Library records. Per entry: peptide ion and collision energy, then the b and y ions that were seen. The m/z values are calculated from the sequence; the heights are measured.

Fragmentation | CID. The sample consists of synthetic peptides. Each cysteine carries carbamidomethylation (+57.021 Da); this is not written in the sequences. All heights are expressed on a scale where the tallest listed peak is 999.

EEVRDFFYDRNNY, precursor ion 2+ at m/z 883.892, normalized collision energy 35
514.262	30	b_4
566.268	370	y_4
629.289	240	b_5
679.312	70	b_10 2+
681.295	40	y_5
705.315	30	y_10 2+
736.334	60	b_11 2+
754.849	999	y_11 2+
776.357	40	b_6
793.355	230	b_12 2+
819.371	180	y_12 2+
844.358	70	y_6
923.426	30	b_7
991.427	40	y_7
1086.489	40	b_8
1138.495	250	y_8
1201.516	350	b_9
1253.522	60	y_9

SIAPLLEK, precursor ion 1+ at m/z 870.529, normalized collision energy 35
276.155	20	y_2
369.213	10	b_4
389.239	100	y_3
482.297	50	b_5
502.324	20	y_4
595.381	70	b_6
599.376	999	y_5
670.413	340	y_6
724.424	70	b_7

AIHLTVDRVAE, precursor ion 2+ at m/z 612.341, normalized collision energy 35
219.098	10	y_2
322.187	290	b_3
435.271	150	b_4
453.761	160	b_8 2+
474.267	70	y_4
503.296	420	b_9 2+
520.280	999	y_9 2+
536.319	90	b_5
538.814	619	b_10 2+
576.822	40	y_10 2+
589.294	130	y_5
635.388	40	b_6
688.362	180	y_6
750.414	50	b_7
789.410	659	y_7
902.494	390	y_8
906.516	30	b_8
1005.584	70	b_9
1039.553	40	y_9
1076.621	30	b_10

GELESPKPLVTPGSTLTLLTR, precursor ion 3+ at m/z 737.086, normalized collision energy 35
276.167	70	y_2
389.251	100	y_3
429.198	30	b_4
502.335	100	y_4
516.230	20	b_5
525.795	30	b_10 2+
529.814	999	y_10 2+
576.319	270	b_11 2+
580.338	250	y_11 2+
603.382	240	y_5
624.845	20	b_12 2+
653.356	50	b_13 2+
696.872	40	b_14 2+
716.466	140	y_6
803.938	130	b_16 2+
817.514	50	y_7
838.430	20	b_8
847.514	40	y_16 2+
854.462	90	b_17 2+
891.030	40	y_17 2+
904.546	50	y_8
911.004	80	b_18 2+
951.515	20	b_9
955.552	20	y_18 2+
961.568	70	y_9
967.546	150	b_19 2+
1018.070	60	b_20 2+
1050.583	180	b_10
1058.620	290	y_10
1151.631	490	b_11
1159.668	20	y_11

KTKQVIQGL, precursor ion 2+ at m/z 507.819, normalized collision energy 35
189.123	122	y_2
230.150	97	b_2
317.182	366	y_3
349.732	97	b_6 2+
358.245	171	b_3
413.761	536	b_7 2+
430.266	244	y_4
442.272	366	b_8 2+
443.771	49	y_8 2+
486.303	171	b_4
529.334	73	y_5
585.372	390	b_5
657.393	97	y_6
698.456	999	b_6
785.488	219	y_7
826.515	244	b_7
883.536	24	b_8
886.536	609	y_8

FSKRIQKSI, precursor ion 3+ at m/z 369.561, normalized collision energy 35
219.134	55	y_2
235.108	111	b_2
347.229	55	y_3
363.203	555	b_3
436.787	611	y_7 2+
444.774	833	b_7 2+
480.303	999	y_8 2+
488.290	389	b_8 2+

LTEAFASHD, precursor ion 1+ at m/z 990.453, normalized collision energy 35
358.136	250	y_3
415.219	70	b_4
429.173	230	y_4
562.287	50	b_5
576.241	250	y_5
633.324	90	b_6
647.278	460	y_6
720.356	110	b_7
776.321	160	y_7
857.415	999	b_8
877.369	70	y_8

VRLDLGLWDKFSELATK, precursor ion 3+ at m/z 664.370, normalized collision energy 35
216.644	10	y_4 2+
248.160	100	y_2
256.177	40	b_2
281.166	10	y_5 2+
319.198	80	y_3
327.700	20	b_6 2+
369.261	30	b_3
384.242	10	b_7 2+
398.216	20	y_7 2+
432.282	190	y_4
462.263	290	y_8 2+
477.282	60	b_8 2+
484.288	470	b_4
519.777	110	y_9 2+
534.795	40	b_9 2+
561.324	110	y_5
597.372	150	b_5
598.843	509	b_10 2+
612.817	300	y_10 2+
648.356	500	y_6
654.393	400	b_6
669.359	20	y_11 2+
672.377	130	b_11 2+
697.869	30	y_12 2+
715.893	60	b_12 2+
754.411	539	y_13 2+
767.477	999	b_7
780.414	290	b_13 2+
795.425	919	y_7
811.925	50	y_14 2+
836.956	90	b_14 2+
868.467	110	y_15 2+
872.475	220	b_15 2+
923.520	370	y_8
946.517	10	y_16 2+
953.557	450	b_8
1038.547	230	y_9
1068.584	589	b_9
1196.679	80	b_10
1224.626	50	y_10

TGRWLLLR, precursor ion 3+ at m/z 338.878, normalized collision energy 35
158.092	10	b_3 2+
159.076	31	b_2
175.119	92	y_1
201.147	143	y_3 2+
251.132	31	b_4 2+
257.689	51	y_4 2+
288.203	693	y_2
307.674	418	b_5 2+
315.178	20	b_3
350.729	387	y_5 2+
364.216	184	b_6 2+
401.287	999	y_3
428.779	153	y_6 2+
457.290	683	y_7 2+
501.257	41	b_4
514.371	41	y_4
614.341	112	b_5

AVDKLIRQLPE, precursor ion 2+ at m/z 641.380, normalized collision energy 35
245.113	390	y_2
286.140	20	b_3
358.197	40	y_3
378.224	10	y_6 2+
398.756	20	b_7 2+
414.235	50	b_4
462.785	60	b_8 2+
486.256	30	y_4
498.814	160	y_8 2+
519.327	160	b_9 2+
527.319	140	b_5
556.327	180	y_9 2+
567.853	90	b_10 2+
605.861	60	y_10 2+
755.441	230	y_6
796.504	80	b_7
868.525	240	y_7
924.562	80	b_8
996.620	20	y_8
1037.647	999	b_9
1111.647	40	y_9
1134.699	10	b_10

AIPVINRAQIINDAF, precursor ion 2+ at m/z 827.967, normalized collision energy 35
381.250	20	b_4
466.193	90	y_4
494.334	20	b_5
538.832	50	b_10 2+
579.277	160	y_5
581.304	10	y_10 2+
595.374	60	b_11 2+
608.377	20	b_6
637.846	30	y_11 2+
652.396	30	b_12 2+
692.361	150	y_6
709.909	90	b_13 2+
735.907	999	y_13 2+
745.428	549	b_14 2+
764.478	100	b_7
835.515	60	b_8
891.457	40	y_8
963.573	300	b_9
1047.558	20	y_9
1076.657	410	b_10
1161.601	50	y_10
1189.742	420	b_11
1274.685	30	y_11
1303.784	40	b_12
1470.806	20	y_13

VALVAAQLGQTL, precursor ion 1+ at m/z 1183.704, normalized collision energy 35
454.302	20	b_5
525.340	60	b_6
531.314	20	y_5
653.398	170	b_7
659.372	80	y_6
730.409	60	y_7
766.482	519	b_8
801.446	50	y_8
823.504	210	b_9
900.515	50	y_9
951.562	559	b_10
1013.599	40	y_10
1052.610	999	b_11
1084.636	70	y_11

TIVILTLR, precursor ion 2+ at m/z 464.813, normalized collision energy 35
175.119	10	y_1
215.139	320	b_2
288.203	40	y_2
314.207	140	b_3
357.747	50	y_6 2+
389.251	130	y_3
427.292	110	b_4
502.335	180	y_4
540.376	70	b_5
615.419	270	y_5
641.423	30	b_6
714.487	999	y_6

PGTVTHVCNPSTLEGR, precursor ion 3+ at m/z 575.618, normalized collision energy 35
232.140	279	y_2
256.129	33	b_3
288.161	49	y_5 2+
297.156	82	b_6 2+
346.690	115	b_7 2+
355.198	33	b_4
361.183	147	y_3
380.203	491	y_7 2+
426.705	229	b_8 2+
437.225	65	y_8 2+
456.245	33	b_5
474.267	475	y_4
483.727	606	b_9 2+
517.240	164	y_9 2+
532.253	164	b_10 2+
566.774	377	y_10 2+
575.315	33	y_5
593.304	180	b_6
626.293	131	b_12 2+
635.304	131	y_11 2+
662.347	246	y_6
682.835	49	b_13 2+
685.828	311	y_12 2+
692.373	131	b_7
735.362	180	y_13 2+
747.356	147	b_14 2+
759.400	999	y_7
785.886	328	y_14 2+
814.396	753	y_15 2+
852.403	98	b_8
873.442	246	y_8
966.446	279	b_9
1033.473	180	y_9
1132.542	49	y_10